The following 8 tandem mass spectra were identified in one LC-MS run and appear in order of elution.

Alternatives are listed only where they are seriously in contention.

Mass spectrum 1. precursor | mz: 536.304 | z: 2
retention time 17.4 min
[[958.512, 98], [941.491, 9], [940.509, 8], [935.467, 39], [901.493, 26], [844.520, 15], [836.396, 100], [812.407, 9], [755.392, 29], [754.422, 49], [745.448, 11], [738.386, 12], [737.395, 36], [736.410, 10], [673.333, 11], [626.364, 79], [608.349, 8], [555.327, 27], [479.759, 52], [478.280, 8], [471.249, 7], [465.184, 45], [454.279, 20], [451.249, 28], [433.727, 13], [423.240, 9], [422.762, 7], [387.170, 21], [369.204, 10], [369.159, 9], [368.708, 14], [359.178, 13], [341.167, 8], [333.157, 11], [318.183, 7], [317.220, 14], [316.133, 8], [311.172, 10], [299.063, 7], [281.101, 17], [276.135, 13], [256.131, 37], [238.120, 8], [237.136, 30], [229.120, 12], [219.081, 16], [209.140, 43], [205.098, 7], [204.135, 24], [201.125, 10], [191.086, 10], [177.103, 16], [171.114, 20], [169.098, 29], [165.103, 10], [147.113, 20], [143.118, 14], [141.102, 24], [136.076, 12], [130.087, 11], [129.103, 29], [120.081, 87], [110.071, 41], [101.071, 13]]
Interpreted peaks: y(1) +K = 147.113, y(2) +G = 204.135, y(3) +L = 317.220, y(4) +H = 454.279, y(5) +T = 555.327, y(6) +A = 626.364, y(7) +Q = 754.422, y(8) +F = 901.493, y(8)++ = 451.249, y(9) +G = 958.512, y(9)++ = 479.759, b(2) +IG = 171.114, b(3) +F = 318.183, b(7) = 755.392, y(1)-H2O = 129.103, y(1)-NH3 = 130.087, y(6)-H2O = 608.349, y(7)-H2O = 736.410, y(7)-NH3 = 737.395, y(7)-H2O++ = 368.708, y(7)-NH3++ = 369.204, y(9)-H2O = 940.509, y(9)-NH3 = 941.491, y(9)-NH3++ = 471.249, a(2) = 143.118, internal-GF-CO = 177.103, internal-GF = 205.098, internal-FQ = 276.135, internal-GFQ = 333.157, internal-ATHL = 423.240, Imm-Q = 101.071, Imm-H = 110.071, Imm-F = 120.081
Assignment: IGFQATHLGK (prob. 99%)

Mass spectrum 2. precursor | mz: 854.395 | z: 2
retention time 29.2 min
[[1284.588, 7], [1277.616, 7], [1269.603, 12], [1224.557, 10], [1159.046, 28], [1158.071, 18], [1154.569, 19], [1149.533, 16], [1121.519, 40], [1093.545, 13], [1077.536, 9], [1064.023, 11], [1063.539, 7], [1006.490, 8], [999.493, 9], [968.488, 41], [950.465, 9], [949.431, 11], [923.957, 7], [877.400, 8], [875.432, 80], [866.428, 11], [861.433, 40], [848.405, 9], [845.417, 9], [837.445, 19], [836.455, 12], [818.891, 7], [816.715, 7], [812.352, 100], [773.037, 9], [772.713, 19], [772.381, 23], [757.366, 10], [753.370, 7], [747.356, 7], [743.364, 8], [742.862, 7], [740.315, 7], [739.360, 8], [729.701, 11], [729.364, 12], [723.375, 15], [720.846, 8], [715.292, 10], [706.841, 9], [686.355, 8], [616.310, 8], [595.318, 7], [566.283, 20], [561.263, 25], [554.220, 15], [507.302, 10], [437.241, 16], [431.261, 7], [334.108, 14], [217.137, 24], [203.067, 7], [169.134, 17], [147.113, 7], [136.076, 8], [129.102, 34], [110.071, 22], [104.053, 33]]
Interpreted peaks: y(8) = 968.488, y(9) +W = 1154.569, y(10) +D = 1269.603, y(12)++ +SH = 747.356, b(5) = 554.220, y(8)-H2O = 950.465, Imm-M = 104.053, Imm-H = 110.071, Imm-Y = 136.076
Assignment: VDSHDWPLSTTMYR (prob. 90%)

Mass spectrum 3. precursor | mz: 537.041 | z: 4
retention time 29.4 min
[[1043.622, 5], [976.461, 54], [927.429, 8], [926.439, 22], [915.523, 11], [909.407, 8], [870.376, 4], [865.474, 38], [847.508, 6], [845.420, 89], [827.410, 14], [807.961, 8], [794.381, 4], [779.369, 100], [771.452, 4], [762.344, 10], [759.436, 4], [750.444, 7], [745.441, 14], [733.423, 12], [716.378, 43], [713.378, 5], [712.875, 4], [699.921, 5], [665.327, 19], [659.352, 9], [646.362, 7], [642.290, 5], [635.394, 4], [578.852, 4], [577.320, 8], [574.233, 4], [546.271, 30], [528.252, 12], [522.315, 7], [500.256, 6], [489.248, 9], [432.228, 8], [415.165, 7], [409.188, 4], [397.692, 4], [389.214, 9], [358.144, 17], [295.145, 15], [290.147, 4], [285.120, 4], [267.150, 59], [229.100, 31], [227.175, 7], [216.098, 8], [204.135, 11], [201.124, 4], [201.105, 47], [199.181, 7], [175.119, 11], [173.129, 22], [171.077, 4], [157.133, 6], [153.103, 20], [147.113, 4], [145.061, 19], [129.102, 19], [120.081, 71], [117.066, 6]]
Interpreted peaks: y(1) +R = 175.119, y(6) = 759.436, y(8) +GV = 915.523, y(9) +K = 1043.622, y(9)++ = 522.315, y(10)++ +I = 578.852, y(11)++ +L = 635.394, y(12)++ +E = 699.921, y(13)++ +T = 750.444, y(14)++ +D = 807.961, y(15)++ +D = 865.474, y(15)+++ = 577.320, b(2) +SG = 145.061, b(3) +A = 216.098, b(4)-H2O = 285.120, a(2) = 117.066
Assignment: SGASIDDTELIKGVLVDKER (prob. 99%)
Probably co-isolated: FFNEFVDR, 2+, precursor 537.26. Ions: y(2) = 290.147, b(2) = 295.145, y(3) = 389.214, b(3) = 409.188, y(5) = 665.327, y(6) = 779.369, y(7) = 926.439

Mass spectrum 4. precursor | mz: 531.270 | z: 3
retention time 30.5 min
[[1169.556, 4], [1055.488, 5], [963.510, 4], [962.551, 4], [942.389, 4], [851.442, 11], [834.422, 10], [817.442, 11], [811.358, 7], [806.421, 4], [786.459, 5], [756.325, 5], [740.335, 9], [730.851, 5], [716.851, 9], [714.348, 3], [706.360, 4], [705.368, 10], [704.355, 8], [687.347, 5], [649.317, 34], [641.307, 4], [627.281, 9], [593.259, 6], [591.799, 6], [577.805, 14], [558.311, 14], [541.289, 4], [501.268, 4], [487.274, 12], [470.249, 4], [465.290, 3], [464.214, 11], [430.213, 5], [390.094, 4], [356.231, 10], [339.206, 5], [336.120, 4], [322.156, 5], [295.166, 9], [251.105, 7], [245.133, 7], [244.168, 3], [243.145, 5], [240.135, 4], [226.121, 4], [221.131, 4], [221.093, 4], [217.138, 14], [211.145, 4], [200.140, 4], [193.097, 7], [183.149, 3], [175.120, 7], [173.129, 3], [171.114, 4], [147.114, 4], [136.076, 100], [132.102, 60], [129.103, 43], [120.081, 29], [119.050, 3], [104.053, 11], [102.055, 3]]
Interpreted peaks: y(1) +L = 132.102, y(2) +Y = 295.166, b(2) +KN = 243.145, b(3) +L = 356.231, b(4) +M = 487.274, b(5) +A = 558.311, b(6) +F = 705.368, b(7) +E = 834.422, b(10)++ +KGY = 591.799, b(11)++ +D = 649.317, b(12)++ +Y = 730.851, b(2)-NH3 = 226.121, b(3)-NH3 = 339.206, b(4)-NH3 = 470.249, b(5)-NH3 = 541.289, b(9)-H2O++ = 501.268, a(7) = 806.421, internal-GY-CO = 193.097, internal-LM-CO = 217.138, internal-GY = 221.093, internal-LM = 245.133, internal-GYD = 336.120, internal-NLMA = 430.213, internal-KGYD = 464.214, Imm-E = 102.055, Imm-M = 104.053, Imm-F = 120.081, Imm-Y = 136.076
Assignment: KNLMAFEKGYDYL (prob. 99%)

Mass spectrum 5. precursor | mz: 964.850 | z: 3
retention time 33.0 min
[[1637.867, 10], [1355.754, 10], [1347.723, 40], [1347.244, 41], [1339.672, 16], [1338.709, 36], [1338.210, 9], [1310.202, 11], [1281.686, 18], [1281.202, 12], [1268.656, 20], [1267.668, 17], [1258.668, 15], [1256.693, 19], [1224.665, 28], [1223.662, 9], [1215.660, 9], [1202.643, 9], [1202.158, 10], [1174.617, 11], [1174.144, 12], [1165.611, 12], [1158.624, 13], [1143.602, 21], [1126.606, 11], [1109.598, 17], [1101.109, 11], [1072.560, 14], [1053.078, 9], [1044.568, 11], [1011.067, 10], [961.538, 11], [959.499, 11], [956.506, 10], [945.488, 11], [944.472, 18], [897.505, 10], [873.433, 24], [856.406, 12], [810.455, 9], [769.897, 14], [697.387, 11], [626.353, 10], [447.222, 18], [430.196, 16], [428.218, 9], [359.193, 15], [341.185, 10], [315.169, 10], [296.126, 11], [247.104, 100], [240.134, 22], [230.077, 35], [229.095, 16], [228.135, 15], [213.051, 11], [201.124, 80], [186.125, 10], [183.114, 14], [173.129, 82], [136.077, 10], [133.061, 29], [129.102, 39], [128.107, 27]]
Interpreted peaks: y(1) +N = 133.061, y(2) +N = 247.104, y(4) +SL = 447.222, y(8) = 873.433, y(9) +A = 944.472, y(10) +K = 1072.560, y(11) +A = 1143.602, y(12) +I = 1256.693, y(13) +V = 1355.754, y(24)++ = 1267.668, b(2) +VT = 201.124, b(4) +GT = 359.193, b(24)++ = 1223.662, y(2)-H2O = 229.095, y(2)-NH3 = 230.077, y(4)-NH3 = 430.196, y(8)-NH3 = 856.406, b(2)-H2O = 183.114, b(3)-H2O = 240.134, b(4)-H2O = 341.185, b(5)-H2O = 428.218, b(25)-NH3++ = 1258.668, a(2) = 173.129, internal-GK = 186.125, internal-LN = 228.135, internal-SLN = 315.169, Imm-Y = 136.077
Assignment: VTGTSTELYDATGKLVIAKAPDTISLNN (prob. 90%)

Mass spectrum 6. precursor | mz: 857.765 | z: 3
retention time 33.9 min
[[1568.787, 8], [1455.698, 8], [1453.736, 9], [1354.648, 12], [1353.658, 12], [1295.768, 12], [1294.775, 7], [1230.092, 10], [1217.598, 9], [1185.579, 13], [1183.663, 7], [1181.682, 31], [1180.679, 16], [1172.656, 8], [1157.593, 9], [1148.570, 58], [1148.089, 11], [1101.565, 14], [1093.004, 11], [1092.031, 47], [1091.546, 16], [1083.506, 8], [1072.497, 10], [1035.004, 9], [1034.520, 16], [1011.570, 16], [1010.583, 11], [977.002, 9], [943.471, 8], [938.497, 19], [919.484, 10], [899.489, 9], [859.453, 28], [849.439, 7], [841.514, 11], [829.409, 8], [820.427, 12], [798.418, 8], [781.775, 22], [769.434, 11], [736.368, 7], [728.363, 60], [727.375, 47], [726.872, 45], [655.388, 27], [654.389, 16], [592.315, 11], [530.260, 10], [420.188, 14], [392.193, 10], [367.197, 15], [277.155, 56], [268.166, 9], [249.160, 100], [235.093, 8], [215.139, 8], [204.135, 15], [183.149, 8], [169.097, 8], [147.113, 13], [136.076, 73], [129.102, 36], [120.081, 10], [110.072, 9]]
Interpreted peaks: y(1) +K = 147.113, y(2) +G = 204.135, y(3) +Y = 367.197, y(4) +Y = 530.260, y(6) +PT = 728.363, y(8) +PI = 938.497, y(9) +Y = 1101.565, y(11) +HD = 1353.658, b(2) +LY = 277.155, y(1)-H2O = 129.102, a(2) = 249.160, Imm-H = 110.072, Imm-Y = 136.076
Assignment: LYIDDDLEKIHDYPIPTYYGK (prob. 90%)

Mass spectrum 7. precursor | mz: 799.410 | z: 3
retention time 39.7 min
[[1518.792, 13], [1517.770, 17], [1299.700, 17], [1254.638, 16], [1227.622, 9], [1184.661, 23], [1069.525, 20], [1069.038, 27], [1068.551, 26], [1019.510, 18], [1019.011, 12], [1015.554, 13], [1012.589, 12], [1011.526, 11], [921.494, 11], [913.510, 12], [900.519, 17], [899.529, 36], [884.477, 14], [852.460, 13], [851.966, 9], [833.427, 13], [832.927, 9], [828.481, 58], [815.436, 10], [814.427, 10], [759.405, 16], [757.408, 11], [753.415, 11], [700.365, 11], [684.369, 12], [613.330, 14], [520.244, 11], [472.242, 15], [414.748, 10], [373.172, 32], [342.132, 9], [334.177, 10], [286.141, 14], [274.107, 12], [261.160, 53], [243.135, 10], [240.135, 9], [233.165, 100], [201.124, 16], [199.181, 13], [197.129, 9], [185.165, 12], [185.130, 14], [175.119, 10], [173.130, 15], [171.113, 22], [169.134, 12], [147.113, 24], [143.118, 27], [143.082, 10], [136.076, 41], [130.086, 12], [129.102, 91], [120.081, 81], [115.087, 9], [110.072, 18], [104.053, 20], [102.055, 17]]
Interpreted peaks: y(1) +K = 147.113, y(7) = 828.481, y(7)++ = 414.748, y(8) +A = 899.529, y(9) +I = 1012.589, y(11) +GD = 1184.661, y(12) +D = 1299.700, y(14) +SM = 1517.770, y(15)++ +F = 832.927, y(19)++ = 1019.011, y(20)++ +V = 1068.551, b(2) +FI = 261.160, y(1)-H2O = 129.102, y(1)-NH3 = 130.086, a(2) = 233.165, internal-SDA = 274.107, internal-DAV = 286.141, internal-VFS = 334.177, Imm-E = 102.055, Imm-M = 104.053, Imm-F = 120.081, y(15)++ isotope = 833.427, y(19)++ isotope = 1019.510
Assignment: FIVSDAVFSMDGDIAPVDELKK (prob. 90%)

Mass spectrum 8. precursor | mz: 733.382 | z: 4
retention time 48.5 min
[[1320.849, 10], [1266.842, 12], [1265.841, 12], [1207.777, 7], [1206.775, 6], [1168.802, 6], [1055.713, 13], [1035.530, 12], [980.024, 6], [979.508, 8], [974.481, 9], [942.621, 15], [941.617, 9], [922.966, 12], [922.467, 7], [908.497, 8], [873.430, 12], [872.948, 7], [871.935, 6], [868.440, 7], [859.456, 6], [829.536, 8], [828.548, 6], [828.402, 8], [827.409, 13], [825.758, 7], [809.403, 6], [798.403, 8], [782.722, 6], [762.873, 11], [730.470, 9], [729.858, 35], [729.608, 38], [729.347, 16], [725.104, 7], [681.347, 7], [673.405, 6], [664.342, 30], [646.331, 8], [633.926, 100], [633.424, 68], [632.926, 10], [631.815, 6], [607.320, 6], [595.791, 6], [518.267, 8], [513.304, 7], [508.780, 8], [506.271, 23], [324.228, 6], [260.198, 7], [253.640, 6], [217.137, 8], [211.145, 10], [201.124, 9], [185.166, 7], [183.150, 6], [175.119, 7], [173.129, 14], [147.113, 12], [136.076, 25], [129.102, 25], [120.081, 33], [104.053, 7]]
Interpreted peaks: y(1) +R = 175.119, y(4) +PSF = 506.271, y(4)++ = 253.640, y(5) +T = 607.320, y(6) +G = 664.342, y(7) +Y = 827.409, y(8) +F = 974.481, b(16)++ = 872.948, b(17)++ +V = 922.467, y(6)-H2O = 646.331, y(7)-H2O = 809.403, b(6)-H2O = 729.347, Imm-M = 104.053, Imm-F = 120.081, Imm-Y = 136.076, b(17)++ isotope = 922.966
Assignment: LKEMNMDALADVLGKDVLFYGTPSFR (prob. 90%)

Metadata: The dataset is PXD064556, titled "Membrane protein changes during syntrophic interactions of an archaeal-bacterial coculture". The study's record names Nitratidesulfovibrio vulgaris str. Hildenborough and Methanococcus maripaludis S2. Experimental condition: treatment: monoculture; material: whole cells; medium: CCMA medium, anaerobic, 37 °C; time: stationary phase. The proteins underwent trypsin digestion. Instrument: Orbitrap Exploris 480 (fragmentation by HCD).